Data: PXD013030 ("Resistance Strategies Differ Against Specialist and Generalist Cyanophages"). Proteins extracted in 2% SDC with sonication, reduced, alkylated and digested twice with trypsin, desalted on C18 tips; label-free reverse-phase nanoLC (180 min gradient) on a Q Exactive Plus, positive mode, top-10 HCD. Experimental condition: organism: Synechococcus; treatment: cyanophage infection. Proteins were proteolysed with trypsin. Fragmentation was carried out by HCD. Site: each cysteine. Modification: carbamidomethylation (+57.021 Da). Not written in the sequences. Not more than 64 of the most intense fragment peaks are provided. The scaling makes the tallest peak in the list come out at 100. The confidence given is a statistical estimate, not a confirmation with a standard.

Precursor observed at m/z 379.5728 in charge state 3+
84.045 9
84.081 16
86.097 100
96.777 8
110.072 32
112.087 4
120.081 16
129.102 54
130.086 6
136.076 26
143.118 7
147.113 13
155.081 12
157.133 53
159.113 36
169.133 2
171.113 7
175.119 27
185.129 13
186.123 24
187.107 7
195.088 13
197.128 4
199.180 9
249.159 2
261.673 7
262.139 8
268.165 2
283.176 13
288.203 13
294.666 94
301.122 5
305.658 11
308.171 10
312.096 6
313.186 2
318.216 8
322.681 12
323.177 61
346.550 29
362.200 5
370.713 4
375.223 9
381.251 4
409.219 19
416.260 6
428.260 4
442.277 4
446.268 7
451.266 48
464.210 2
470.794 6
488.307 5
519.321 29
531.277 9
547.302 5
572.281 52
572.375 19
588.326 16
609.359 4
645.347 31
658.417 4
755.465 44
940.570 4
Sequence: VPGKPGLLLDK, probability 99%
Elemental formula: C53H93N13O14; Monoisotopic mass: 1135.6965 Da; Mass error: +0.1 ppm; Share of listed intensity explained: 31%; Bond coverage: 8 of 10; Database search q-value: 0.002; Precursor neutral mass: 1135.697 Da; Termini: one end was not made by the enzyme; Order not shown by the fragments: G3-K4, G6-L7
Fragment matches: 84.081 = imm K-NH3, 86.097 = imm L/I, 129.102 = y_1-H2O, 130.086 = y_1-NH3, 147.113 = y_1, 169.133 = a_2, 197.128 = b_2, 262.139 = y_2, 268.165 = int(PGL), 283.176 = int(PGK), 346.550 = y_10^3, 375.223 = y_3, 381.251 = int(PGLL), 470.794 = y_9^2, 488.307 = y_4, 519.321 = y_10^2, 609.359 = int(PGLLLD), 658.417 = y_6, 755.465 = y_7